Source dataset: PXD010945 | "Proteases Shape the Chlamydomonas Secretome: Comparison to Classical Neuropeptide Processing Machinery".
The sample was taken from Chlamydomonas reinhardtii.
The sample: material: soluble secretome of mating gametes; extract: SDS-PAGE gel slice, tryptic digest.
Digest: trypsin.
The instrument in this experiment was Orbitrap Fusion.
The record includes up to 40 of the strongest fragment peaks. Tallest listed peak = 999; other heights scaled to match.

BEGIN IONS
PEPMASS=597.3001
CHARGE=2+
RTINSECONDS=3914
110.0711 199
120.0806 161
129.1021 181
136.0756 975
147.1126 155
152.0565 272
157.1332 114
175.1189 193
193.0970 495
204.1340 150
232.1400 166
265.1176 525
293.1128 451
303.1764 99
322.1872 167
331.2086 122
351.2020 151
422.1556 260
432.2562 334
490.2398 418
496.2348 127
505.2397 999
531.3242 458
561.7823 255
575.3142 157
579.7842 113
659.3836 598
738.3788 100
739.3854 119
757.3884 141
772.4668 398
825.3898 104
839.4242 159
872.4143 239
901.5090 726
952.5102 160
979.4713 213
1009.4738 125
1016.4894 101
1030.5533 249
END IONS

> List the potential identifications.
#1 ALHDTFSAFGK (99%)

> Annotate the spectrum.
147.1126 is y(1), 204.1340 is y(2), 351.2020 is y(3), 757.3884 is y(7), 872.4143 is y(8), 1009.4738 is y(9), 505.2397 is y(9) 2+, 561.7823 is y(10) 2+, 322.1872 is b(3), 129.1021 is y(1)-H2O, 496.2348 is y(9)-H2O 2+, 825.3898 is b(8)-H2O, 157.1332 is a(2), 110.0711 is H immonium, 120.0806 is F immonium

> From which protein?
Polyadenylate-binding protein (CHLRE_01g039300v5, A0A2K3E7A5), residues 129 to 139 (shared; other genes: 1).

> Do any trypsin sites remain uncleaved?
None.

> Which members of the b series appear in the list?
b3.

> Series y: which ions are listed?
y1, y2, y3, y7, y8, y9 and y10.